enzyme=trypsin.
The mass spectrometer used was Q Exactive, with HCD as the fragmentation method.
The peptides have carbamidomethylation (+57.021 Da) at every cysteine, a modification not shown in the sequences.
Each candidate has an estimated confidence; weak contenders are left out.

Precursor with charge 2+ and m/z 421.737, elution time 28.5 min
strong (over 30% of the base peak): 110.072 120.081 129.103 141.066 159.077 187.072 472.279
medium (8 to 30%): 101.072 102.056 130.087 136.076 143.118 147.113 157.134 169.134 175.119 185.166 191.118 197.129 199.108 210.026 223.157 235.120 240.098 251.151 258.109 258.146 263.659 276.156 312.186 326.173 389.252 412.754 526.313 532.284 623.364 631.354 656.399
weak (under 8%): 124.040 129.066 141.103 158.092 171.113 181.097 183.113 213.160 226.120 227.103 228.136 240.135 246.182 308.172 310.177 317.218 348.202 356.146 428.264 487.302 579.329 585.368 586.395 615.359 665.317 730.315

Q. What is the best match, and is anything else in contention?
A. GEALPVEK (firm, 98%)

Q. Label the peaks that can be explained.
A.
ion	m/z
imm E	102.056
y1-H2O	129.103
y1-NH3	130.087
y1	147.113
a2	159.077
b2	187.072
b3-H2O	240.098
b3	258.109
y2-H2O	258.146
y2	276.156
PVE internal	326.173
y4	472.279
y5	585.368
y6	656.399